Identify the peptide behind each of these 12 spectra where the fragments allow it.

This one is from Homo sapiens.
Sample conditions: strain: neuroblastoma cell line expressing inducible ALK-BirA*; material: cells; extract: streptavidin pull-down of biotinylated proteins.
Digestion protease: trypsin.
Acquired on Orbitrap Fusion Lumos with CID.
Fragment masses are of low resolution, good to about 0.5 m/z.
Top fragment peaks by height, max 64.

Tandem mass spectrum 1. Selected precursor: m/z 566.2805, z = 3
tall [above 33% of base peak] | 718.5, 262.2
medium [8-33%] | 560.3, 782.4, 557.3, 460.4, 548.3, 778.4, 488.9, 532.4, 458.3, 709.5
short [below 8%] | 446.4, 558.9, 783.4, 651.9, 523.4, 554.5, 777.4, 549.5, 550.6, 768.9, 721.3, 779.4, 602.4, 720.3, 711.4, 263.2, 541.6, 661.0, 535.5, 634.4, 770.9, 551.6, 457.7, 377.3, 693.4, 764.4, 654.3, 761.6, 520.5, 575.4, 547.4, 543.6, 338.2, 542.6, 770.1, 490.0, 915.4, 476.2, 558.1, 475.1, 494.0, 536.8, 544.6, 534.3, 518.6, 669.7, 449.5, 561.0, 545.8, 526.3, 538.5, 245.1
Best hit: [TMTpro]-SMTSAHGSASVN[Deamidated]SR
Conf.: almost certain, 99%
Elemental formula: C61[13C]7H114N20[15N]2O26S
Fragment matches:
m/z 718.5: b12^2+
m/z 262.2: y2
m/z 560.3: precursor-H2O^3+
m/z 782.4: b5
m/z 460.4: b6^2+
m/z 778.4: y8
m/z 488.9: b7^2+
m/z 532.4: b8^2+
m/z 458.3: y9^2+ or y4-H2O
m/z 709.5: b12-H2O^2+
m/z 783.4: b5 13C
m/z 721.3: y7
m/z 779.4: y8 13C
m/z 711.4: b4
m/z 661.0: b11^2+
m/z 634.4: y6
m/z 377.3: y3
m/z 693.4: b4-H2O
m/z 764.4: b5-H2O
m/z 915.4: y9
m/z 476.2: y4

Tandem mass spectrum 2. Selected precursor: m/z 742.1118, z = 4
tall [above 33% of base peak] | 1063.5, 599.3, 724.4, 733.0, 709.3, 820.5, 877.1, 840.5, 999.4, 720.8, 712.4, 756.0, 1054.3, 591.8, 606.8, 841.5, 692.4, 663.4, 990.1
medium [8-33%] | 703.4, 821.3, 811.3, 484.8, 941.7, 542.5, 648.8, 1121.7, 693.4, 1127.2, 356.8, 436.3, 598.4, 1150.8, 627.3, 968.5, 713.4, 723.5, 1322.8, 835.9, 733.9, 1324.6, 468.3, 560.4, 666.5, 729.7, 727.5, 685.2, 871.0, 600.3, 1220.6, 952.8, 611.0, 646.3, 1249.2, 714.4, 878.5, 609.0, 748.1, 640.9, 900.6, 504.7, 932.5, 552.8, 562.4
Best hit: [TMTpro]-MYLQQDELEEEEDERGPTPPVR selected as M+1
Conf.: almost certain, 99%
Elemental formula: C120[13C]7H199N31[15N]2O46S
Fragment matches:
m/z 1063.5: y18^2+
m/z 599.3: b2
m/z 709.3: y18^3+
m/z 820.5: y14^2+
m/z 877.1: y15^2+
m/z 840.5: b4
m/z 999.4: y17^2+
m/z 712.4: b3
m/z 756.0: y13^2+
m/z 841.5: b4 13C
m/z 941.7: y16^2+
m/z 1121.7: b15^2+
m/z 1127.2: y19^2+
m/z 436.3: b1
m/z 627.3: y11^2+
m/z 968.5: b5
m/z 713.4: b3 13C
m/z 723.5: y7
m/z 468.3: y4
m/z 666.5: y6
m/z 600.3: b2 13C
m/z 1249.2: b18^2+
m/z 562.4: y10^2+

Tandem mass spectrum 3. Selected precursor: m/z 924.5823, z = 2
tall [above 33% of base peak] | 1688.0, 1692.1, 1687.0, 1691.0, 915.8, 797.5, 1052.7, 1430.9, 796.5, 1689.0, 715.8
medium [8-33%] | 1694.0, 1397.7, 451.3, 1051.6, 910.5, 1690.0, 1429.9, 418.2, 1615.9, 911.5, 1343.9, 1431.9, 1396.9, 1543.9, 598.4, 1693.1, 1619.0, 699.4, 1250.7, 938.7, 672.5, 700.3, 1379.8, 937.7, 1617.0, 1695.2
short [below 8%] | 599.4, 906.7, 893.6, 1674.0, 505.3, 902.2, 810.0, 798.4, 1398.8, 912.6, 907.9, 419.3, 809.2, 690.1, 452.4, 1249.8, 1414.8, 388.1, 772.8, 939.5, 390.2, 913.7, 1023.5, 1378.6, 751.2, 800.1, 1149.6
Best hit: [TMTpro]-ISK[TMTpro]NPTFK[TMTpro] selected as M+1
Conf.: highly likely, 95%
Elemental formula: C67[13C]21H146N14[15N]6O21
Fragment matches:
m/z 796.5: y4
m/z 715.8: y7^2+
m/z 451.3: y1
m/z 1051.6: b4
m/z 910.5: y5
m/z 1429.9: y7
m/z 418.2: b1
m/z 1396.9: b7
m/z 598.4: y2
m/z 699.4: y3
m/z 1379.8: b7-NH3
m/z 937.7: b3
m/z 893.6: y5-NH3
m/z 505.3: b2
m/z 419.3: b1 13C
m/z 452.4: y1 13C
m/z 1249.8: b6

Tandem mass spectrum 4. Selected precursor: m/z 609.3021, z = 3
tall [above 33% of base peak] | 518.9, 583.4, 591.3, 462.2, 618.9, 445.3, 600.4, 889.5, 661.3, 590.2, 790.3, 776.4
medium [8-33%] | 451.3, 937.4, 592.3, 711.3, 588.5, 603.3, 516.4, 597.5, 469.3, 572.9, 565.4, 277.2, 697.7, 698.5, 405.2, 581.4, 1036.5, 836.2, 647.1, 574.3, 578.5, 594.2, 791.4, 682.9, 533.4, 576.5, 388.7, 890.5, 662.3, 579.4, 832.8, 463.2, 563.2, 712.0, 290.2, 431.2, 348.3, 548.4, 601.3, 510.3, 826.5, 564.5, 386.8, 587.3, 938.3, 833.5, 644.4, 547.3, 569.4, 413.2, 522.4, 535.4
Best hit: [TMTpro]-EVQDLFEAQGN[Deamidated]DR
Conf.: highly likely, 95%
Elemental formula: C71[13C]7H121N19[15N]2O29
Fragment matches:
m/z 518.9: b6^2+
m/z 583.4: y10^2+ or b7^2+
m/z 462.2: y4
m/z 618.9: b8^2+
m/z 889.5: b5
m/z 661.3: y6
m/z 590.2: y5
m/z 790.3: y7
m/z 776.4: b4
m/z 937.4: y8
m/z 711.3: b10^2+
m/z 603.3: precursor-H2O^3+
m/z 469.3: y8^2+
m/z 405.2: y3
m/z 1036.5: b6
m/z 574.3: b7-H2O^2+ or y10-H2O^2+
m/z 791.4: y7 13C
m/z 682.9: b9^2+
m/z 533.4: b2
m/z 890.5: b5 13C
m/z 662.3: y6 13C
m/z 463.2: y4 13C
m/z 290.2: y2
m/z 826.5: b12^2+
m/z 938.3: y8 13C
m/z 644.4: b3-NH3

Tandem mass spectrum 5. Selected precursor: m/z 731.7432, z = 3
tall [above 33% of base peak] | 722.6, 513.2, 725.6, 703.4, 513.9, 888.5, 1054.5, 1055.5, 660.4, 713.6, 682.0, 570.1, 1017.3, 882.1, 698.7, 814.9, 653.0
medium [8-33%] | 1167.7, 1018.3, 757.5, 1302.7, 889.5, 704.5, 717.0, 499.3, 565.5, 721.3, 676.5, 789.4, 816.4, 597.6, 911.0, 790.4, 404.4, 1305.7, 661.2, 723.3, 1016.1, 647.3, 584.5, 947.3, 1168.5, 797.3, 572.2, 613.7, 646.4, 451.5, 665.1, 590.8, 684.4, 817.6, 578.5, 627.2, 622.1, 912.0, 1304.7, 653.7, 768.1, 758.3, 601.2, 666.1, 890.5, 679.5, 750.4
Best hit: [TMTpro]-VTVAGGVHISGLHTESAPR selected as M+1
Conf.: almost certain, 99%
Elemental formula: C89[13C]7H159N27[15N]2O29
Fragment matches:
m/z 513.2: b8^2+
m/z 725.6: precursor-H2O^3+
m/z 888.5: b7
m/z 1054.5: y10
m/z 660.4: y6
m/z 570.1: b9^2+
m/z 882.1: b15^2+
m/z 698.7: b12^2+
m/z 653.0: y12^2+
m/z 1167.7: y11
m/z 889.5: b7 13C
m/z 789.4: b6
m/z 404.4: b1
m/z 661.2: y6 13C
m/z 584.5: y11^2+
m/z 1168.5: y11 13C
m/z 797.3: y7
m/z 613.7: b10^2+
m/z 1304.7: y12

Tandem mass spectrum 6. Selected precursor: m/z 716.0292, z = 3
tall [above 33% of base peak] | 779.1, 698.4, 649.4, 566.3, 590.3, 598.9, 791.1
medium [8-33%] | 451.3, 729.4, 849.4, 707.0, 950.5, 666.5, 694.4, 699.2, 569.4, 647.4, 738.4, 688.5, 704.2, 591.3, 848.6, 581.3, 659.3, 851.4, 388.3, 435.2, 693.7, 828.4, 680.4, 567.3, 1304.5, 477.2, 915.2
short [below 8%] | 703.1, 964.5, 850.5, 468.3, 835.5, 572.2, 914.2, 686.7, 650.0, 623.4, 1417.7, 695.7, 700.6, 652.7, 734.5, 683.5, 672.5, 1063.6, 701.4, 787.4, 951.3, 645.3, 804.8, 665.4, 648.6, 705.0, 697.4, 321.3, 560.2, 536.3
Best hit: EEFAIMQTPAGELYDK[TMTpro]
Conf.: almost certain, 99%
Elemental formula: C90[13C]7H149N19[15N]2O31S
Fragment matches:
m/z 779.1: y11^2+
m/z 649.4: y9^2+
m/z 566.3: y2
m/z 590.3: b5
m/z 598.9: y8^2+
m/z 791.1: b14^2+
m/z 451.3: y1
m/z 729.4: y3
m/z 849.4: b7
m/z 950.5: b8
m/z 591.3: b5 13C
m/z 848.6: b15^2+
m/z 567.3: y2 13C
m/z 1304.5: b12
m/z 477.2: b4
m/z 850.5: b7 13C
m/z 835.5: y12^2+
m/z 572.2: b5-H2O
m/z 1417.7: b13
m/z 652.7: b12^2+
m/z 951.3: b8 13C

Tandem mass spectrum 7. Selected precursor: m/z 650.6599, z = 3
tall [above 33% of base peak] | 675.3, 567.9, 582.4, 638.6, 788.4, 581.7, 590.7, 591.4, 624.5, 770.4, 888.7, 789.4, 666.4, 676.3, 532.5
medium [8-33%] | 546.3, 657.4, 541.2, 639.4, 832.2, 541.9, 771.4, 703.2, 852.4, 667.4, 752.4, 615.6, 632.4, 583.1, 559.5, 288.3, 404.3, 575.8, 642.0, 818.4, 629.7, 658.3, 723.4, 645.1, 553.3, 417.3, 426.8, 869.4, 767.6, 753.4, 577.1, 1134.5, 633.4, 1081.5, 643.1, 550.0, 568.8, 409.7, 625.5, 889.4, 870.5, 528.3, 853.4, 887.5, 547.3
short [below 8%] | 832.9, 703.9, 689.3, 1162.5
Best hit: [TMTpro]-VC[Methylthio]IGENN[Ammonia-loss]VIEEEIR
Conf.: less likely, 35%
Other candidates: [TMTpro]-VC[Methylthio]IGEN[Ammonia-loss]NVIEEEIR (less likely, 35%)
These differ only in where the modification sits.
Fragment matches (top candidate):
m/z 675.3: y5
m/z 638.6: b9^2+
m/z 788.4: y6
m/z 581.7: b8^2+
m/z 770.4: y6-H2O
m/z 888.7: b13^2+
m/z 789.4: y6 13C
m/z 666.4: b3
m/z 676.3: y5 13C
m/z 532.5: b7^2+
m/z 546.3: y4
m/z 657.4: y5-H2O
m/z 832.2: b12^2+
m/z 703.2: b10^2+
m/z 852.4: b5
m/z 667.4: b3 13C
m/z 288.3: y2
m/z 404.3: b1
m/z 723.4: b4
m/z 553.3: b2
m/z 417.3: y3
m/z 869.4: y7-H2O
m/z 767.6: b11^2+
m/z 1081.5: y9-NH3
m/z 550.0: y9^2+
m/z 853.4: b5 13C
m/z 887.5: y7
m/z 547.3: y4 13C
m/z 1162.5: b8

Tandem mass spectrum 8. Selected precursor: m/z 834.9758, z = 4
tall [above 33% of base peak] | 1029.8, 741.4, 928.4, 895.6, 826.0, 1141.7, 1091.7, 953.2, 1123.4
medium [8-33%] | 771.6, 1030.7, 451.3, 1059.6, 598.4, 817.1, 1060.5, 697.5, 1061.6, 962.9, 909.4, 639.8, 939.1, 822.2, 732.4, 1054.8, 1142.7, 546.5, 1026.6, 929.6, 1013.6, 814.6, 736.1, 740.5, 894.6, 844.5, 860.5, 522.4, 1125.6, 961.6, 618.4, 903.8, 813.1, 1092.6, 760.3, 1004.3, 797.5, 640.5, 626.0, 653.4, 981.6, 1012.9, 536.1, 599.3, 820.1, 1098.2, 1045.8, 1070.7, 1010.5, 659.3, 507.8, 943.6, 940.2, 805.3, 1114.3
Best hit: [TMTpro]-ISIPELLAHPYVQIQTHPVNQMAK[TMTpro] selected as M+1
Conf.: almost certain, 98%
Elemental formula: C140[13C]14H249N35[15N]4O40S
Fragment matches:
m/z 1029.8: y15^2+
m/z 895.6: y5
m/z 1141.7: b8
m/z 1091.7: y7
m/z 1123.4: b17^2+
m/z 451.3: y1
m/z 697.5: b4-H2O
m/z 1054.8: b16^2+
m/z 1142.7: b8 13C
m/z 546.5: y7^2+
m/z 844.5: b5
m/z 522.4: y2
m/z 618.4: b3
m/z 1092.6: y7 13C
m/z 1004.3: b15^2+
m/z 653.4: y3
m/z 1098.2: y16^2+
m/z 1070.7: b7

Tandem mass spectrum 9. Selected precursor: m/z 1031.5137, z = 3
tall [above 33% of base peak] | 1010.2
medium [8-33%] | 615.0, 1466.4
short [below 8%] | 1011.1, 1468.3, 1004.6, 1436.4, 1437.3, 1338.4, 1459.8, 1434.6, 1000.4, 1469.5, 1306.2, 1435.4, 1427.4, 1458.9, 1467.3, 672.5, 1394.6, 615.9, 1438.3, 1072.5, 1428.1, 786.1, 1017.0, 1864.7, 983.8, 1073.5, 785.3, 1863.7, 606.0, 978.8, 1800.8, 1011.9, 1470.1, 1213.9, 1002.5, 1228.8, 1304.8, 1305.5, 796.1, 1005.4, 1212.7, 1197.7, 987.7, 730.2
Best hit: [TMTpro]-IM[Oxidation]TQC[Methylthio]WQHQPEDRPNFAIILER selected as M+1
Conf.: more likely than not, 65%
Other candidates: [TMTpro]-IMTQC[Methylthio]W[Oxidation]QHQPEDRPNFAIILER selected as M+1 (less likely, 10%); [TMTpro]-IMTQC[Methylthio]WQH[Oxidation]QPEDRPNFAIILER selected as M+1 (less likely, 10%)
These differ only in where the modification sits.
Fragment matches (top candidate):
m/z 1010.2: b13^2+
m/z 615.0: y10^2+
m/z 1338.4: b19^2+
m/z 672.5: y11^2+
m/z 1394.6: b8

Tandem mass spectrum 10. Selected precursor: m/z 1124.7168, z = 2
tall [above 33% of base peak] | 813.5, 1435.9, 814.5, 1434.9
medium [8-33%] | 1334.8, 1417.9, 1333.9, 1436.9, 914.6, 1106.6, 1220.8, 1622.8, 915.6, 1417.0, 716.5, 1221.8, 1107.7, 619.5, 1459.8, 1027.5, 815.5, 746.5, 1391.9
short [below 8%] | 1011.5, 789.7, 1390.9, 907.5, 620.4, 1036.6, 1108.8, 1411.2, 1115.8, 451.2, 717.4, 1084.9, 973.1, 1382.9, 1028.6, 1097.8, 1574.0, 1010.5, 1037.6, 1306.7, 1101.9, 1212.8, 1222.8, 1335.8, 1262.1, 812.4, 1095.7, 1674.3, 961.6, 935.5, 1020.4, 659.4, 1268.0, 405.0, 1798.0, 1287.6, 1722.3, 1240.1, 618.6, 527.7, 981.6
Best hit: [TMTpro]-GK[TMTpro]LEAIITPPPAK[TMTpro] selected as M+1
Conf.: almost certain, 99%
Elemental formula: C86[13C]21H182N18[15N]6O26
Fragment matches:
m/z 813.5: y5
m/z 1435.9: y11-H2O
m/z 814.5: y5 13C
m/z 1434.9: b8
m/z 1417.9: b8-NH3
m/z 1333.9: b7
m/z 914.6: y6
m/z 1220.8: b6
m/z 915.6: y6 13C
m/z 1417.0: b8-H2O
m/z 716.5: y4
m/z 1221.8: b6 13C
m/z 1107.7: b5
m/z 619.5: y3
m/z 1027.5: y7
m/z 907.5: b3
m/z 1036.6: b4
m/z 1108.8: b5 13C
m/z 451.2: y1
m/z 717.4: y4 13C
m/z 1028.6: y7 13C
m/z 1037.6: b4 13C

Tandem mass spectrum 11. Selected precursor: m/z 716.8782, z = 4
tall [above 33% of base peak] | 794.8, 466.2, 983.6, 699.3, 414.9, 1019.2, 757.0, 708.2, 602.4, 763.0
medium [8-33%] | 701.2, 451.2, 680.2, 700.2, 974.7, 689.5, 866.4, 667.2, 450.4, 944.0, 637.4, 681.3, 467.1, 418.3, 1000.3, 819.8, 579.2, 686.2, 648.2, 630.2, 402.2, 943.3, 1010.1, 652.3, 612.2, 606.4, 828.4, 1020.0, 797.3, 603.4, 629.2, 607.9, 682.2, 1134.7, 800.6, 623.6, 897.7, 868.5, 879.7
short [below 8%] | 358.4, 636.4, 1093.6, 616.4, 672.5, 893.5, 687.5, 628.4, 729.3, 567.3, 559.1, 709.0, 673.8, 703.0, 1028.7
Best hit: [TMTpro]-LIALLAN[Deamidated]GEFHSGEQLGETLGM[Oxidation]SR
Conf.: more likely than not, 75%
Other candidates: [TMTpro]-LIALLANGEFHSGEQLGETLGM[Oxidation]SR selected as M+1 (less likely, 5%)
Either deamidation, or the instrument picked a heavier isotope.
Fragment matches (top candidate):
m/z 466.2: y4
m/z 983.6: y18^2+
m/z 414.9: b5^2+
m/z 1019.2: y19^2+
m/z 602.4: b3
m/z 680.2: y6
m/z 866.4: y8
m/z 467.1: y4 13C
m/z 418.3: b1
m/z 1000.3: b16^2+
m/z 579.2: y5
m/z 1010.1: y19-H2O^2+
m/z 603.4: b3 13C
m/z 1134.7: b19-H2O^2+
m/z 800.6: a5
m/z 897.7: y16^2+
m/z 879.7: b14^2+
m/z 358.4: b4^2+
m/z 687.5: a4
m/z 1028.7: b17^2+

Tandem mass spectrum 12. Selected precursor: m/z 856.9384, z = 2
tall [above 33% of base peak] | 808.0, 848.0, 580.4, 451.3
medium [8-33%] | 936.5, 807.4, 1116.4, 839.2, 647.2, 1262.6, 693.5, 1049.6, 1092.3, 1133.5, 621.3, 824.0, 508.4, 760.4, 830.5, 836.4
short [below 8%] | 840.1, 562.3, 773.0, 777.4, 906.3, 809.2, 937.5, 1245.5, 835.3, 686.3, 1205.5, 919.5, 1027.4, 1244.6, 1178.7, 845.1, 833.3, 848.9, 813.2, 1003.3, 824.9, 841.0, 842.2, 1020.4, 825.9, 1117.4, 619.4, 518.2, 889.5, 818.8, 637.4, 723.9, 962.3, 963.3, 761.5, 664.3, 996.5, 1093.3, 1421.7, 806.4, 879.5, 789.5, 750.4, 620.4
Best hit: QYDQEIENLEK[TMTpro]
Conf.: almost certain, 99%
Elemental formula: C68[13C]7H118N16[15N]2O27
Fragment matches:
m/z 848.0: precursor-H2O^2+
m/z 580.4: y2
m/z 451.3: y1
m/z 936.5: y5
m/z 807.4: y4
m/z 1116.4: b9-NH3
m/z 647.2: b5-NH3
m/z 1262.6: b10
m/z 693.5: y3
m/z 1049.6: y6
m/z 1133.5: b9
m/z 760.4: b6-NH3
m/z 562.3: y2-H2O
m/z 777.4: b6
m/z 906.3: b7
m/z 937.5: y5 13C
m/z 1245.5: b10-NH3
m/z 919.5: y5-NH3
m/z 1244.6: b10-H2O
m/z 1178.7: y7
m/z 1003.3: b8-NH3
m/z 1020.4: b8
m/z 1117.4: b9-NH3 13C
m/z 518.2: b4-NH3
m/z 761.5: b6-NH3 13C
m/z 664.3: b5
m/z 1421.7: y9
m/z 789.5: y4-H2O